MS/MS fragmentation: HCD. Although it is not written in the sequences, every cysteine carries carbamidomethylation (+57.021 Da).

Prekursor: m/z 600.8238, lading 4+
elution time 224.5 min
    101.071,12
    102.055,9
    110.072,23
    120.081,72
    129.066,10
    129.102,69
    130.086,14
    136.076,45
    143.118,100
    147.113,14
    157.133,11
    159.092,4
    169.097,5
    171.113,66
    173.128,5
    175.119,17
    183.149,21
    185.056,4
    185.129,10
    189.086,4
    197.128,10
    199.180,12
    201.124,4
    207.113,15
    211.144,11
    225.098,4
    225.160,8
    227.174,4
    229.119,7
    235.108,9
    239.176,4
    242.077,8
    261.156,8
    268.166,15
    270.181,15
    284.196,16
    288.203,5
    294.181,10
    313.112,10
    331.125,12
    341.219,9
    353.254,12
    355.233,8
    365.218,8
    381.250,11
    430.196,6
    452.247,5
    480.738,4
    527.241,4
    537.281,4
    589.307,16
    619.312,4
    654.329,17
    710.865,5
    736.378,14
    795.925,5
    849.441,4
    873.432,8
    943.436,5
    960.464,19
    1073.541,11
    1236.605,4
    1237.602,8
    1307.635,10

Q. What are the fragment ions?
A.
y1	147.113
y2	294.181
y3	365.218
y4	452.247
y5	589.307
y6	736.378
y7	873.432
y8	960.464
y8^2	480.738
y9	1073.541
y9^2	537.281
y10	1236.605
y11	1307.635
y11^2	654.329
y12^2	710.865
y14^2	795.925
b2	171.113
b3	270.181
b4	341.219
y1-H2O	129.102
y1-NH3	130.086
y8-NH3	943.436
b10-H2O	849.441
a2	143.118
int AG-CO	101.071
int AG	129.066
int IA-CO	157.133
int LS-CO	173.128
int PL-CO	183.149
int IA	185.129
int LI-CO	199.180
int LS	201.124
int AY-CO	207.113
int PL	211.144
int SH	225.098
int LI	227.174
int AY	235.108
int PLG	268.166
int LGL	284.196
int AGSD	331.125
int GLIA	355.233
int PLGL	381.250
Imm-H	110.072
Imm-F	120.081
Imm-Y	136.076

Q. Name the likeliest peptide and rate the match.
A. AVVAGSDPLGLIAYLSHFHSAFK (confidence 99%)

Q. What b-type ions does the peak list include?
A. b2, b3 and b4.